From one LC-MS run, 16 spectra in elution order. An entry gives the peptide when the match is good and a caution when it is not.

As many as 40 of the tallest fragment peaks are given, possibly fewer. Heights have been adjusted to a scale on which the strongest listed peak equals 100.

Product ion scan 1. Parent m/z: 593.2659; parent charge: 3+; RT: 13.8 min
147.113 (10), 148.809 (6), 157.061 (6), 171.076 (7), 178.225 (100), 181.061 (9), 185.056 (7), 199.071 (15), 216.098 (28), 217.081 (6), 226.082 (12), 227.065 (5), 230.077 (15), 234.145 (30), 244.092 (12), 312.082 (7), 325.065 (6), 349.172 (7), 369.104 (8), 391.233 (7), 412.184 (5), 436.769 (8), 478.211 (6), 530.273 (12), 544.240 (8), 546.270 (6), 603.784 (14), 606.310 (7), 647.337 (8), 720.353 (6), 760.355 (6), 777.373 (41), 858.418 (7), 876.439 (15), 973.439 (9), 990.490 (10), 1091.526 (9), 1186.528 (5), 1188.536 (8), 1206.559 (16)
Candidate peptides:
* NEN(deam)GGVDTNVGNKEDSK (prob. 0.90)
Peak identities:
777.373  y7
234.145  y2
216.098  a2
1206.559  y11
199.071  int DT-H2O
230.077  int N(deam)GG
876.439  y8
603.784  y11²⁺
244.092  b2
226.082  b2-H2O
990.490  y9
147.113  y1
1091.526  y10
606.310  y5
349.172  y3
546.270  y10²⁺
720.353  y6
478.211  y4
217.081  int DT
227.065  b2-NH3

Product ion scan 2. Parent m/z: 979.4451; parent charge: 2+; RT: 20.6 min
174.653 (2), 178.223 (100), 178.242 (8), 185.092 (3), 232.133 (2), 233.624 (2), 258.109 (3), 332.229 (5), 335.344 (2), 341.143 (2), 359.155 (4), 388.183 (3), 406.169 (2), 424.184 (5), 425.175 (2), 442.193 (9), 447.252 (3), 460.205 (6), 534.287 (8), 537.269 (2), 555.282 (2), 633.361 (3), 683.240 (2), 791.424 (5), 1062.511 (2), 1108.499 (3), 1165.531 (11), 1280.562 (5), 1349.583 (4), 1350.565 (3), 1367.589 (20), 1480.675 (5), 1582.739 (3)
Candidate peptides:
* SSTTTISDGS(fo)SDASVSDGKK (prob. 0.45)
* SSTTTISDGSS(fo)DASVSDGKK (prob. 0.45)
The peaks do not settle the modification site.
Peak identities (best match):
1367.589  y14
1165.531  y12
534.287  y5
460.205  b5-H2O
1480.675  y15
1280.562  y13
791.424  y8
332.229  y3
1349.583  y14-H2O
359.155  b4-H2O
447.252  y4
1350.565  y14-NH3
258.109  b3-H2O
633.361  y6
388.183  int SDGK

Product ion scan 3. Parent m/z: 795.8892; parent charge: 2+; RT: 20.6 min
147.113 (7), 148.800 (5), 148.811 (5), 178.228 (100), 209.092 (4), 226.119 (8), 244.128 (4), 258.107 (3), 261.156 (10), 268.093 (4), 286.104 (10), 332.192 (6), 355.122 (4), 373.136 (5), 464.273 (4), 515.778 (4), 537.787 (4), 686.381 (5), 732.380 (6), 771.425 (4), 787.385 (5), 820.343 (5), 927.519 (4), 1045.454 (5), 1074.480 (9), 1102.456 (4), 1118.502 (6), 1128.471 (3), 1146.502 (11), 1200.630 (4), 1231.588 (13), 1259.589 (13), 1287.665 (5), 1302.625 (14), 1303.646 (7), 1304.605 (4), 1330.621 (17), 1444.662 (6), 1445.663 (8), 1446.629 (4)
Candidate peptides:
* (fo)-TSSSSADRPQTLANK (prob. 0.30)
* TS(fo)SSSADRPQTLANK (prob. 0.25)
* TSS(fo)SSADRPQTLANK (prob. 0.25)
* T(fo)SSSSADRPQTLANK (prob. 0.05)
The peaks do not settle the modification site.
Peak identities (best match):
1330.621  b13
1302.625  a13
1231.588  a12
1259.589  b12
1146.502  b11
286.104  b3-H2O
261.156  y2
1445.663  b14 isotope
147.113  y1
1118.502  a11
332.192  y3
1444.662  b14
1287.665  y12
1045.454  b10
820.343  b8
373.136  b4-H2O
1200.630  y11
244.128  y2-NH3
464.273  y8²⁺

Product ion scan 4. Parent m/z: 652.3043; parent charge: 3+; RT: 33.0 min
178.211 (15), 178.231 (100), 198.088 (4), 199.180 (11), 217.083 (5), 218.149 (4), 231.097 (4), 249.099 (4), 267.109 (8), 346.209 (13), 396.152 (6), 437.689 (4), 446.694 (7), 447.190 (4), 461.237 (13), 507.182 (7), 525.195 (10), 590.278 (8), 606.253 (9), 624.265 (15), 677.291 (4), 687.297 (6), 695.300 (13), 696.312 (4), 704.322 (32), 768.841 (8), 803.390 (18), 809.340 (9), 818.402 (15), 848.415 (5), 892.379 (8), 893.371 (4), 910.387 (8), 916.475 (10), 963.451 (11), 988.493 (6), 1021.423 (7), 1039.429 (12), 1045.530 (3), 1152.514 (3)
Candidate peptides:
* EHEEVANTELVNEN(deam)GAAK (prob. 0.99)
Peak identities:
704.322  y7
803.390  y8
624.265  b5
346.209  y4
695.300  b6
461.237  y5
1039.429  b9
916.475  y9
525.195  b4
809.340  b7
606.253  b5-H2O
267.109  b2
892.379  b8-H2O
910.387  b8
590.278  y6
507.182  b4-H2O
1021.423  b9-H2O
446.694  b8-H2O²⁺
396.152  b3
687.297  y7-NH3
447.190  b8-NH3²⁺
218.149  y2
893.371  b8-NH3
231.097  int TE
677.291  b6-H2O
249.099  b2-H2O
1152.514  b10
1045.530  y10

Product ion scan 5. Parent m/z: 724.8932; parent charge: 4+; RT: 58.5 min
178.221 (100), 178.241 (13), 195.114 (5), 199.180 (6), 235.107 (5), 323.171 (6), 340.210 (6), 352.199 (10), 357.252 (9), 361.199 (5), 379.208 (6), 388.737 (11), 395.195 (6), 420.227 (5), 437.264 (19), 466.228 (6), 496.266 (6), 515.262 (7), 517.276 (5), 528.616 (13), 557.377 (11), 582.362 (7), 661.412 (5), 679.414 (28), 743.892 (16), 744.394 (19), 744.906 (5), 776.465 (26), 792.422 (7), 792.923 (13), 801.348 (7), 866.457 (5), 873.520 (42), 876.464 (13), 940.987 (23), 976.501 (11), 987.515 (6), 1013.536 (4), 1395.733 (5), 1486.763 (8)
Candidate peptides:
* LTHYIEHPRPIEPPAEAAPPPPQPLK as its M+1 isotope (prob. 0.90)
Peak identities:
873.520  y8
679.414  y6
776.465  y7
940.987  b16²⁺
437.264  y8²⁺
744.394  b12²⁺ isotope
743.892  b12²⁺
876.464  b15²⁺
792.923  b13²⁺ isotope
528.616  b13³⁺
976.501  b17²⁺
388.737  y7²⁺
352.199  b3
357.252  y3
515.262  b4
792.422  b13²⁺
582.362  y5
395.195  int EPPA
323.171  int PPQ
466.228  int PPAEA
496.266  b12³⁺
340.210  y6²⁺
517.276  int PPPPQ
420.227  int PPPQ
195.114  int PP

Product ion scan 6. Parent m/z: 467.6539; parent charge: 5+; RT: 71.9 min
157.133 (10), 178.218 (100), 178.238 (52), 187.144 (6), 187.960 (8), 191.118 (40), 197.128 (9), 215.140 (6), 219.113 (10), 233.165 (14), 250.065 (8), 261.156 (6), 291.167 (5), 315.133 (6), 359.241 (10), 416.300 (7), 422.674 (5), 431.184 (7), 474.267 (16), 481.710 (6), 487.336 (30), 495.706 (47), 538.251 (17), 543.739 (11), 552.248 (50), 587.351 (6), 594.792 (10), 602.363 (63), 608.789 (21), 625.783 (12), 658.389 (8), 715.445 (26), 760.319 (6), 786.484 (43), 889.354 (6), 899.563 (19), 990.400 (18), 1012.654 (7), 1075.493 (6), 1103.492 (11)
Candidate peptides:
* AFITENHGHQGEILAIDALRK as its M+1 isotope (prob. 0.90)
Peak identities:
602.363  y5
786.484  y7
191.118  a2
487.336  y4
715.445  y6
899.563  y8
219.113  b2
1012.654  y9
416.300  y3
315.133  int QGE

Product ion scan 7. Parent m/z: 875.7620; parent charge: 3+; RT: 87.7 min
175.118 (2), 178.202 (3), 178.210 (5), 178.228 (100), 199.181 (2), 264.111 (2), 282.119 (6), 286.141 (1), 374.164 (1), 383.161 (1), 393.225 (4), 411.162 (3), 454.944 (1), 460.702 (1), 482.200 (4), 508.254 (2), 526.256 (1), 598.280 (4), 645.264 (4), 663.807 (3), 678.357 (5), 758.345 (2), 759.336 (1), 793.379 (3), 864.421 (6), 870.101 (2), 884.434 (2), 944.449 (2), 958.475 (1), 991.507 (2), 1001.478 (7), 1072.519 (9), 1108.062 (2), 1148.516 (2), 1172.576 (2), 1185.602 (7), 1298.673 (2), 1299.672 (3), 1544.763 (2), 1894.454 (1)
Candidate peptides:
* SGHEAYIVSHNMLLAHADAVDAFR as its M+1 isotope (prob. 0.99)
Peak identities:
1072.519  y10
1001.478  y9
1185.602  y11
864.421  y8
282.119  b3
678.357  y6
598.280  b11²⁺
393.225  y3
645.264  b6
482.200  b5
793.379  y7
411.162  b4
1299.672  y12 isotope
758.345  b7
175.118  y1
1298.673  y12
508.254  y4
884.434  y16²⁺
264.111  b3-H2O
944.449  b9
286.141  int DAV

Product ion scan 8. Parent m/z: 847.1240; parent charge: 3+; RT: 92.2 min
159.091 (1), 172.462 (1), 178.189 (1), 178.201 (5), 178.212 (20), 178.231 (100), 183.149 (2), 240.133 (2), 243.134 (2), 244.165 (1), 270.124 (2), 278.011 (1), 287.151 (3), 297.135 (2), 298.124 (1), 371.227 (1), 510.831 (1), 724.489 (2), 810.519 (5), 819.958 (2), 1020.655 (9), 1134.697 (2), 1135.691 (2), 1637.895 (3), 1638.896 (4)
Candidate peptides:
* QWIESQKPDSGFNPLSLRPLPK as its M+2 isotope (prob. 0.60)
Peak identities:
1020.655  y9
810.519  y7
1638.896  y15 isotope
1637.895  y15
287.151  a2
1135.691  y10 isotope
1134.697  y10
297.135  b2-H2O
244.165  y2
510.831  y9²⁺
159.091  immonium W

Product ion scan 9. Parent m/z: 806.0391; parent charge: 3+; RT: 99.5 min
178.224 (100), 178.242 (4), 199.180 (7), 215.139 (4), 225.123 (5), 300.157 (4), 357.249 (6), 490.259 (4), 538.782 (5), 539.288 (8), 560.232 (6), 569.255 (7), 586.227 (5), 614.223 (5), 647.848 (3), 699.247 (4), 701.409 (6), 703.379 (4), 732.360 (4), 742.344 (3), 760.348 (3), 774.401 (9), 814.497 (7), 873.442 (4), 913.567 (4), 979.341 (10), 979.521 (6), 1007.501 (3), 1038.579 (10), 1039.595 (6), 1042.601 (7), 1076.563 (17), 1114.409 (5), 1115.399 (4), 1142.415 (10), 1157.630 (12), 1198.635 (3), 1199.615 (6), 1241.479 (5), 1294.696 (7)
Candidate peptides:
* M(ox)DS(fo)HVYSDYVVPPSYDSLLGK (prob. 0.15)
* M(ox)DSHVYS(fo)DYVVPPSYDSLLGK (prob. 0.10)
* (fo)-M(ox)DSHVYSDYVVPPSYDSLLGK (prob. 0.10)
The peaks do not settle the modification site.
Peak identities (best match):
1076.563  y10
1157.630  y11-H2O
979.341  b8
1142.415  b9
979.521  y9
560.232  int PPSYD
1114.409  a9
538.782  y10²⁺
586.227  a5
1241.479  b10
614.223  b5
490.259  y9²⁺

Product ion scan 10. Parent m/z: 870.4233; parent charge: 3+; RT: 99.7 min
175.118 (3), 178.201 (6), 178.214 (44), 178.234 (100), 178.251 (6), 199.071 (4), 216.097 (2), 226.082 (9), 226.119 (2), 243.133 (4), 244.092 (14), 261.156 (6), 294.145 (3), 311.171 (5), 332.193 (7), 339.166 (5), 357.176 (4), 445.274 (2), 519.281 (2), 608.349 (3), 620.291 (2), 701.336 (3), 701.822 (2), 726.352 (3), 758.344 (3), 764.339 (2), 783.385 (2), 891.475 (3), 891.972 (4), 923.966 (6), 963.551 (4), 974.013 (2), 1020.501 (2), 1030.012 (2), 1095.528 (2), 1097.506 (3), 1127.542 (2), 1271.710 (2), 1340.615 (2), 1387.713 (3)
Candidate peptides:
* ENLENYGAYHM(ox)GHLLLEYIANK as its M+1 isotope (prob. 0.90)
Peak identities:
244.092  b2
226.082  b2-H2O
332.193  y3
261.156  y2
339.166  b3-H2O
963.551  y8
357.176  b3
216.097  a2
445.274  y4

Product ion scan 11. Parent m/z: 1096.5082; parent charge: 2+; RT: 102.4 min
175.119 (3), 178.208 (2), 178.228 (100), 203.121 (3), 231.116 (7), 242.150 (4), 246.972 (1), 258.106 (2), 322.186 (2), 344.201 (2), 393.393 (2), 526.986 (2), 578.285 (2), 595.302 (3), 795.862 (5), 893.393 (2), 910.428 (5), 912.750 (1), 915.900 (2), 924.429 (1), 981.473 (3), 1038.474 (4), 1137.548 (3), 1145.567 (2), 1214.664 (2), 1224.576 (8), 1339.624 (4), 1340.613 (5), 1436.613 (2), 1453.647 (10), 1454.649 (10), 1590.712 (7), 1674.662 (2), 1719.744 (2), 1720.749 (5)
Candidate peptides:
* MVLQEHNDSVQWEC(cam)LFR as its M+1 isotope (prob. 0.99)
Peak identities:
1454.649  y11 isotope
1453.647  y11
1224.576  y9
1590.712  y12
231.116  b2
910.428  y6
795.862  y12²⁺
1720.749  y13 isotope
1038.474  y7
1339.624  y10
175.119  y1
203.121  a2
595.302  y4
1137.548  y8
1436.613  y11-NH3
915.900  y14-NH3²⁺
578.285  y4-NH3
1719.744  y13
322.186  y2
344.201  b3
893.393  y6-NH3

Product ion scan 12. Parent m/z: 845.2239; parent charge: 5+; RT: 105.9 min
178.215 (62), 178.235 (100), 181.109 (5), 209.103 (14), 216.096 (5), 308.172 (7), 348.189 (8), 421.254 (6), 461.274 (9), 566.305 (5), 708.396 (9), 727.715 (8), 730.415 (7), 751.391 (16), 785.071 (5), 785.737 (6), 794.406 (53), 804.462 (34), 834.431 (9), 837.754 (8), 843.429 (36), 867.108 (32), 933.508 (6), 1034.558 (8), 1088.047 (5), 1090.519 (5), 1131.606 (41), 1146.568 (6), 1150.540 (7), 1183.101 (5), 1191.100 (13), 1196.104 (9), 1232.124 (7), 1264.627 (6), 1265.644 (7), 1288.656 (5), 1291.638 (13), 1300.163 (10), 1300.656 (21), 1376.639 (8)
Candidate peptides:
* HAVLGAANSRPDLILTGHQDNAEFALAM(ox)C(cam)PTEPFVLSGGK as its M+1 isotope (prob. 0.90)
Peak identities:
794.406  b23³⁺
1131.606  y11
843.429  b24³⁺
804.462  y8
867.108  b25³⁺
1300.656  b25²⁺ isotope
751.391  b22³⁺
209.103  b2
1191.100  b23²⁺
1291.638  y12
1300.163  b25²⁺
708.396  b14²⁺
461.274  y5
727.715  b21³⁺
348.189  y4
1034.558  y10
308.172  b3
933.508  y9
421.254  b4
1264.627  b24²⁺
181.109  a2
566.305  y11²⁺

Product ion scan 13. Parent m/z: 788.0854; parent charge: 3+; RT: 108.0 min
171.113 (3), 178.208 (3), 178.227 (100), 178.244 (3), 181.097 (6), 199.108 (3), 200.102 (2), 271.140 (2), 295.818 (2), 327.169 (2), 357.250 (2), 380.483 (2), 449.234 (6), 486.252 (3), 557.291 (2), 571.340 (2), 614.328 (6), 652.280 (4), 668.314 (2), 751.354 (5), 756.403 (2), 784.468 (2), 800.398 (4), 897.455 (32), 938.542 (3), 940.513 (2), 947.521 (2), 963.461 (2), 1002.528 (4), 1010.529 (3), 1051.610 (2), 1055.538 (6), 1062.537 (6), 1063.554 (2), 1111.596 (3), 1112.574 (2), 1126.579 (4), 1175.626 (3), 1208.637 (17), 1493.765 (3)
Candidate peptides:
* IGSS(fo)LIAQAADVPTLPWSGSHVK (prob. 0.30)
* IGS(fo)SLIAQAADVPTLPWSGSHVK (prob. 0.30)
* (fo)-IGSSLIAQAADVPTLPWSGSHVK (prob. 0.20)
The peaks do not settle the modification site.
Peak identities (best match):
897.455  y8
1208.637  y11
449.234  y8²⁺
1055.538  b11
614.328  y6
800.398  y7
652.280  int PWSGSH
1111.596  y10
1010.529  y9
171.113  b2
1493.765  y14
486.252  b5
940.513  b10
271.140  int AQA

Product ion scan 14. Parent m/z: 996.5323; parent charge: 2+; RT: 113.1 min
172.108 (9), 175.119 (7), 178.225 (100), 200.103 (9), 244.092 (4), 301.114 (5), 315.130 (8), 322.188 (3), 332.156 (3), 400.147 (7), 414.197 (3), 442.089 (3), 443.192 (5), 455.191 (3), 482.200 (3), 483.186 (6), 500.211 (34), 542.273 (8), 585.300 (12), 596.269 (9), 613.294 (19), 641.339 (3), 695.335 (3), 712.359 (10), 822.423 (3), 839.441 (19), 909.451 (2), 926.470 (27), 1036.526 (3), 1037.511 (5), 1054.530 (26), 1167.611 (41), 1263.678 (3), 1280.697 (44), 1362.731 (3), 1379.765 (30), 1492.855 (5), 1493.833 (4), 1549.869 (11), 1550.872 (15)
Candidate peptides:
* (cam)-AADQGLVILQSPTVGYFR (prob. 0.45)
Peak identities:
1280.697  y11
1167.611  y10
500.211  b5
1379.765  y12
926.470  y8
1054.530  y9
839.441  y7
613.294  b6
1550.872  y14 isotope
585.300  a6
1549.869  y14
712.359  b7
200.103  b2
596.269  b6-NH3
172.108  a2
542.273  y4
315.130  b3
175.119  y1
483.186  b5-NH3
443.192  b4
1037.511  y9-NH3
301.114  int DQG
1492.855  y13
244.092  int DQ
822.423  y7-NH3
1036.526  y9-H2O
1263.678  y11-NH3
641.339  y5
322.188  y2
695.335  b7-NH3
1362.731  y12-NH3
414.197  int DQGL
482.200  b5-H2O
909.451  y8-NH3

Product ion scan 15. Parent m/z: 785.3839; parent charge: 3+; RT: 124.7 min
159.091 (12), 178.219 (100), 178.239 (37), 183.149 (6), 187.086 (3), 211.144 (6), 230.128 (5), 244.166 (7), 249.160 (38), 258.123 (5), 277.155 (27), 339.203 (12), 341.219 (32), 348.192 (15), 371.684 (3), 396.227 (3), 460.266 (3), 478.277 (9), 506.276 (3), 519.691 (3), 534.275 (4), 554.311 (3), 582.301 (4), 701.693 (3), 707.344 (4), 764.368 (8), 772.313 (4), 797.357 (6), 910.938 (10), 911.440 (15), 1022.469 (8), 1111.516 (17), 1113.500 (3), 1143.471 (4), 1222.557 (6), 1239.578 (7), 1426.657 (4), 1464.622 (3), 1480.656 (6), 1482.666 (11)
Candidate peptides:
* YIAWPLQGWQAT(fo)FGGGDHPPK (prob. 0.90)
Peak identities:
249.160  a2
341.219  y3
277.155  b2
1111.516  y11
348.192  b3
911.440  y9
159.091  immonium W
339.203  int PLQ
1482.666  y14
910.938  y17²⁺
478.277  y4
764.368  y8
1022.469  y10-H2O
1239.578  y12
244.166  y2
1222.557  y12-NH3
183.149  int PL-CO
797.357  y15-NH3²⁺
211.144  int PL
258.123  int AW
230.128  int AW-CO
707.344  y7
582.301  int PLQGW
534.275  b4
460.266  y4-H2O
506.276  a4
396.227  int PLQG

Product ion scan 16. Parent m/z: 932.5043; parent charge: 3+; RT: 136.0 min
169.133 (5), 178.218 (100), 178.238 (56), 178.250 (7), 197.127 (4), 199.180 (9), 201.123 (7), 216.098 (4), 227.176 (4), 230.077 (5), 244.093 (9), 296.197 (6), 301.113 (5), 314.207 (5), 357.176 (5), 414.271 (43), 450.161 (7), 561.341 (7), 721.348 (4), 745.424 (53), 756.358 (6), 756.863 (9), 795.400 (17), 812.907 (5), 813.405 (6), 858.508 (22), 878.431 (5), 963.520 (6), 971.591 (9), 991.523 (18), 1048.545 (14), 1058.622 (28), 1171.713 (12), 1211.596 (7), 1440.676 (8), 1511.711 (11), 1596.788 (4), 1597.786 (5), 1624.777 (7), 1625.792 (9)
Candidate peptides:
* ILRED(-h2o)GEPVGYNDALITVLPSFPGIK (prob. 0.45)
* ILRE(-h2o)DGEPVGYNDALITVLPSFPGIK (prob. 0.20)
* ILREDGE(-h2o)PVGYNDALITVLPSFPGIK (prob. 0.20)
The peaks do not settle the modification site.
Peak identities (best match):
745.424  y7
414.271  y4
1058.622  y10
858.508  y8
991.523  b9
795.400  b7
1048.545  b10
1171.713  y11
1511.711  b14
756.863  b14²⁺ isotope
1625.792  b15 isotope
199.180  a2
1440.676  b13
1211.596  b11
1624.777  b15
450.161  int GYND
201.123  int TV
561.341  y5
963.520  a9
756.358  b14²⁺
813.405  b15²⁺ isotope
296.197  int ITV-H2O
812.907  b15²⁺
169.133  int PV-CO
230.077  int ND
314.207  int ITV
301.113  int NDA
227.176  b2
197.127  int PV

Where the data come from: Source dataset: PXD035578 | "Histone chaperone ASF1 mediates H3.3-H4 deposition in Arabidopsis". The sample originates from Arabidopsis thaliana. Co-immunoprecipitation of epitope-tagged ASF1 from young inflorescences; urea digestion with Lys-C and trypsin; C18 desalting; 140 min nano-LC gradient on an in-house ReproSil C18 column; Orbitrap Fusion/Lumos MS/MS. Experimental condition: strain: Col-0; method: IP-MS, 140 min gradient, Orbitrap. Peptides were generated by digestion with trypsin. How were the ions fragmented? By HCD.